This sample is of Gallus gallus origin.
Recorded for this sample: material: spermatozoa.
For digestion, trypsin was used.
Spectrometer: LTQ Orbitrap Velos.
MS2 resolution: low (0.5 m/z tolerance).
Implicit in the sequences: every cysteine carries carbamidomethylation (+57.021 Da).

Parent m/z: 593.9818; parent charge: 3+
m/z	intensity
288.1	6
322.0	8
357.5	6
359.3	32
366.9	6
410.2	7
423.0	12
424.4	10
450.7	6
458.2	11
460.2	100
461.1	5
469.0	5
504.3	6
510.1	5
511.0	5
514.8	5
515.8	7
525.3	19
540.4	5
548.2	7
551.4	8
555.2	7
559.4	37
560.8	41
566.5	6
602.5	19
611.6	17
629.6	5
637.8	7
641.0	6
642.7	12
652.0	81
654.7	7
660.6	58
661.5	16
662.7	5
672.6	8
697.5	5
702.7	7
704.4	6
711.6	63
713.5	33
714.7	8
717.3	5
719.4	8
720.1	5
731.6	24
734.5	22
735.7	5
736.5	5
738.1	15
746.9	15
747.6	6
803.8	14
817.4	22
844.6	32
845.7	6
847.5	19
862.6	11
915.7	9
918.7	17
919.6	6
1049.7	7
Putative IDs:
  KYSPEEIAMATVTALR	0.99
Mods: none
Bond coverage: 9 of 15
Neutral mass: 1778.924 Da
Order taken from the database: K1-E6, V12-T13
Identified fragments:
288.1	6	unassigned
322.0	8	unassigned
357.5	6	unassigned
359.3	32	y3+
366.9	6	unassigned
410.2	7	unassigned
423.0	12	y8-H2O++
424.4	10	b7++
450.7	6	unassigned
458.2	11	b4-H2O+ or y9-H2O++
460.2	100	y4+ or b8++
461.1	5	unassigned
469.0	5	unassigned
504.3	6	unassigned
510.1	5	unassigned
511.0	5	unassigned
514.8	5	unassigned
515.8	7	unassigned
525.3	19	b9++
540.4	5	unassigned
548.2	7	unassigned
551.4	8	unassigned
555.2	7	unassigned
559.4	37	y5+
560.8	41	b10++
566.5	6	unassigned
602.5	19	b11-H2O++
611.6	17	b11++
629.6	5	unassigned
637.8	7	unassigned
641.0	6	unassigned
642.7	12	unassigned
652.0	81	b12-H2O++
654.7	7	unassigned
660.6	58	y6+
661.5	16	y6+ 13C
662.7	5	unassigned
672.6	8	unassigned
697.5	5	unassigned
702.7	7	unassigned
704.4	6	unassigned
711.6	63	b13++
713.5	33	y7-H2O+
714.7	8	y7-H2O+ 13C
717.3	5	unassigned
719.4	8	unassigned
720.1	5	unassigned
731.6	24	y7+
734.5	22	b6+
735.7	5	unassigned
736.5	5	unassigned
738.1	15	b14-H2O++
746.9	15	b14++
747.6	6	unassigned
803.8	14	b15++
817.4	22	unassigned
844.6	32	unassigned
845.7	6	unassigned
847.5	19	b7+
862.6	11	y8+
915.7	9	unassigned
918.7	17	b8+
919.6	6	b8+ 13C
1049.7	7	b9+